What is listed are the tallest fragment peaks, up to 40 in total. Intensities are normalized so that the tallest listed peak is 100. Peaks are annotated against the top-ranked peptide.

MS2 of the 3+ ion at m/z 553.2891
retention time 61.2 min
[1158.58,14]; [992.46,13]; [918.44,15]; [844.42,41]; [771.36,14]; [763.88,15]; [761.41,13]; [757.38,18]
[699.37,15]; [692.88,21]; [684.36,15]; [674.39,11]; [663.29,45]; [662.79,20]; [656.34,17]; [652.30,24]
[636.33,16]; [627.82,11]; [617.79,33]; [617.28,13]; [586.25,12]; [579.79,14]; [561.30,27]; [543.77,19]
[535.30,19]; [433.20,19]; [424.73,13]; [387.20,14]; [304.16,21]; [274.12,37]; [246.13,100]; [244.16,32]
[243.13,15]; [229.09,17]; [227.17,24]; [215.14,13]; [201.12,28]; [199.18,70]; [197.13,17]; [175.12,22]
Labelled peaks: {"y2": 244.16, "a2": 246.13, "b2": 274.12, "b3": 387.20, "y11++": 579.79, "y12-NH3++": 627.82, "y12++": 636.33, "y6": 656.34, "y13-NH3++": 684.36, "y13++": 692.88, "y7": 757.38, "y8": 844.42, "y11": 1158.58}
Best match: C(+57.02)ILLSNLSTSSHTPK, confident, 99%
Modified residues: carbamidomethylation on C1
Error: -3.0 ppm
Explained intensity: 38%
Bond coverage: 7 of 14
Observed mass: 1656.845 Da
Residues the ladder does not order: C1-I2, S5-L7, S10-T13, P14-K15

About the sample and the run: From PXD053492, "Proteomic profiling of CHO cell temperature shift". Sample source (organism): Cricetulus griseus. Sample conditions: strain: CHO-K1 (monoclonal antibody producing); material: cells; medium: SFM-II; treatment: temperature shift to 31 °C. Proteins were proteolysed with trypsin. Data were collected with HCD fragmentation on Orbitrap Eclipse.